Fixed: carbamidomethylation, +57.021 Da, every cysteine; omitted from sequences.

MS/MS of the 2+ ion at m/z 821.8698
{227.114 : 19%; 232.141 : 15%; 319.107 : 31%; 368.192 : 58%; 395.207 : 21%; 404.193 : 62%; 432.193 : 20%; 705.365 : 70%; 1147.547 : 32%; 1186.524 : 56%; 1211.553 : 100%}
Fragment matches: [(232.141, "y2"), (395.207, "y3"), (705.365, "y6"), (1211.553, "y10"), (319.107, "b4"), (432.193, "b5"), (368.192, "b5-CH4SO")]
Proposed peptides:
1) GGGM[Oxidation]LPFM[Oxidation]DPNVYGR - highly likely
Elemental formula: C71H107N19O22S2 | Matched intensity: 65% | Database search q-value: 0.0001 | Protein match: Uncharacterized protein (THAPSDRAFT_22483, B8C0M3) | Protein positions: 1204-1218 | Measured neutral mass: 1641.725 Da

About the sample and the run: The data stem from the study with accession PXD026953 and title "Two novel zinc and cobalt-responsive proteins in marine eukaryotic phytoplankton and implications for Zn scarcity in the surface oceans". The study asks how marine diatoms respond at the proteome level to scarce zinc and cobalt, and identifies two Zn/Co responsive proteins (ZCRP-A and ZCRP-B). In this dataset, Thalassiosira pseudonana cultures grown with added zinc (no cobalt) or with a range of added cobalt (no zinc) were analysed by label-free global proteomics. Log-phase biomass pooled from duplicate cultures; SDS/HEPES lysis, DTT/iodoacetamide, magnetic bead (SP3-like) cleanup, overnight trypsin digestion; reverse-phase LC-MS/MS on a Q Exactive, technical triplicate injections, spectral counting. Cleaved with trypsin. Instrument = Q Exactive.